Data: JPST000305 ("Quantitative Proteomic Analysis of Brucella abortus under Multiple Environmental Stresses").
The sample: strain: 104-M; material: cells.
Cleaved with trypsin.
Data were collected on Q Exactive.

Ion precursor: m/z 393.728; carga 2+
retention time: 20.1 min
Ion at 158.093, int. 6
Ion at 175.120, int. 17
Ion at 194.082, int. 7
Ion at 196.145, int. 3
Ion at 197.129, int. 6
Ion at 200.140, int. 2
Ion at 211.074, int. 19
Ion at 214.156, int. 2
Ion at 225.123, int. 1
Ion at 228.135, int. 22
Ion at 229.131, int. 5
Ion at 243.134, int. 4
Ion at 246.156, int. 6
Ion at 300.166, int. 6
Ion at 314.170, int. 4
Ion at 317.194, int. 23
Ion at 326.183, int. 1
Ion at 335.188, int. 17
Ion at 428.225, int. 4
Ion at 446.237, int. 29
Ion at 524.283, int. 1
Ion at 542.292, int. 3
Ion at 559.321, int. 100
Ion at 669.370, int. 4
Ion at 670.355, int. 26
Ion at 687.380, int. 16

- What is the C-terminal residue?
  R, that is, arginine.

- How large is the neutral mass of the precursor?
  It is 785.441 Da, since (m/z − 1.00728) × 2 gives that value.

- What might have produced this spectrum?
  VQLEAAR - firm, 99%

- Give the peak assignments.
  158.093 = y1-NH3, 175.120 = y1, 200.140 = a2, 225.123 = internal LE-H2O, 228.135 = b2, 229.131 = y2-NH3, 243.134 = internal LE, 246.156 = y2, 300.166 = y3-NH3, 314.170 = internal LEA, 317.194 = y3, 335.188 = y6-H2O++, 428.225 = y4-H2O, 446.237 = y4, 542.292 = y5-NH3, 559.321 = y5, 669.370 = y6-H2O, 670.355 = y6-NH3, 687.380 = y6

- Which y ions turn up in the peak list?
  y1, y2, y3, y4, y5 and y6.

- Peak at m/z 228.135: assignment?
  m/z 228.135 is due to b2, that is, the first 2 residues (VQ), charge 1+.

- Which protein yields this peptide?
  Proline iminopeptidase (pip, Q57F44), residues 191 to 197.